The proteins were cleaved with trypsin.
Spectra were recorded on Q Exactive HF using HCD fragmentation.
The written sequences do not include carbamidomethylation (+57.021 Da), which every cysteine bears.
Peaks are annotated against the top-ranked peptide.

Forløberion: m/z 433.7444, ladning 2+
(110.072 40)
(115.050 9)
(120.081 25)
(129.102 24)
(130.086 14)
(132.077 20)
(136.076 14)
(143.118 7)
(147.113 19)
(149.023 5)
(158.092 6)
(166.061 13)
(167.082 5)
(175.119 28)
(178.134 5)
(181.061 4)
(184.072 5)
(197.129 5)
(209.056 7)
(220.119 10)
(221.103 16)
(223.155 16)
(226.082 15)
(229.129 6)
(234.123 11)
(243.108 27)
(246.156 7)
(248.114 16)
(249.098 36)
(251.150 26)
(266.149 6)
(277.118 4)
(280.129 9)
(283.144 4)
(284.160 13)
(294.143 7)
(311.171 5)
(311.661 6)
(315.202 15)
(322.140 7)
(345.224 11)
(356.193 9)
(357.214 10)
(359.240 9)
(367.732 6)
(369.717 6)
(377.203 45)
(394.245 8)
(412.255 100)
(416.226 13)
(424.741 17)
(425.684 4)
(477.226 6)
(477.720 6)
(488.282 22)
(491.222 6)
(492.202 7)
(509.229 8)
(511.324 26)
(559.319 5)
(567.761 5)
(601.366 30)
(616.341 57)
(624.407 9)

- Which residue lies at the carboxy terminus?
  The residue is arginine (R).

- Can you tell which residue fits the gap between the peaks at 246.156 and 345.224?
  Measured gap 99.068 versus residue mass 99.068: a match to valine (V).

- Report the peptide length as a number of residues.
  8 residues long.

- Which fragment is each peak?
  616.341: y6, 377.203: y7²⁺, 110.072: imm(H), 175.119: y1, 251.150: b2, 424.741: precursor-H2O²⁺, 223.155: a2, 345.224: y3, 246.156: y2, 158.092: y1-NH3, 229.129: y2-NH3, 311.171: b6²⁺, 559.319: y5

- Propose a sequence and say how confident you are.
  - LHGVDVAR 95%
Apparently also in the isolation window: NQIVPPAK (2+, m/z 433.76): 147.113: y1, 243.108: b2, 315.202: y3, 356.193: b3, 412.255: y4, 511.324: y5, 624.407: y6